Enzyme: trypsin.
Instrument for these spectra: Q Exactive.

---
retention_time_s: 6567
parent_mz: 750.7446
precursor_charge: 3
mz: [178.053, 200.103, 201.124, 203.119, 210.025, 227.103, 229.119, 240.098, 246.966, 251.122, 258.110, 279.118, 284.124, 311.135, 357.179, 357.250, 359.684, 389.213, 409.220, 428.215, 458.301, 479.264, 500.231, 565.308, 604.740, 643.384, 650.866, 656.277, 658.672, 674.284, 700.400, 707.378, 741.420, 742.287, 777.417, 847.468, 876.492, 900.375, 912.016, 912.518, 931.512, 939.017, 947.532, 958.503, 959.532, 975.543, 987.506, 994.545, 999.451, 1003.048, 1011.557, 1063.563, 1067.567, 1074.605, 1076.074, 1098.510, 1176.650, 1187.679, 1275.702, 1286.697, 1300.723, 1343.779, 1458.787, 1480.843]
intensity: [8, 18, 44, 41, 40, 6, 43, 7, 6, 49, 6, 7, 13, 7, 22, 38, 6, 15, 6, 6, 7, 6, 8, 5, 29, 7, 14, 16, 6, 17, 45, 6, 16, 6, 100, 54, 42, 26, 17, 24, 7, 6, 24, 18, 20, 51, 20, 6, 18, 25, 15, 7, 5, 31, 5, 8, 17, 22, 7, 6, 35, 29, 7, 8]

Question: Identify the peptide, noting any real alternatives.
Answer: VEQAAGTLHGVIVQFGGQTPLK - 0.99

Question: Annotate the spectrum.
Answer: 357.250 -> y3; 458.301 -> y4; 643.384 -> y6; 700.400 -> y7; 847.468 -> y8; 975.543 -> y9; 1074.605 -> y10; 1187.679 -> y11; 1343.779 -> y13; 1480.843 -> y14; 876.492 -> y17++; 912.016 -> y18++; 947.532 -> y19++; 1011.557 -> y20++; 1076.074 -> y21++; 229.119 -> b2; 357.179 -> b3; 428.215 -> b4; 1063.563 -> b11; 1176.650 -> b12; 1275.702 -> b13; 958.503 -> y9-NH3; 479.264 -> y9-H2O++; 939.017 -> y19-NH3++; 1003.048 -> y20-NH3++; 1067.567 -> y21-NH3++; 987.506 -> b20-NH3++; 201.124 -> a2; 200.103 -> int(QA); 240.098 -> int(EQ-H2O); 258.110 -> int(EQ); 409.220 -> int(GTLH); 912.518 -> y18++ iso1

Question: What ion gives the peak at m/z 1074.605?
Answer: m/z 1074.605 is y10: the last 10 residues (VQFGGQTPLK), charge 1+.

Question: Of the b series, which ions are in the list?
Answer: b2, b3, b4, b11, b12 and b13.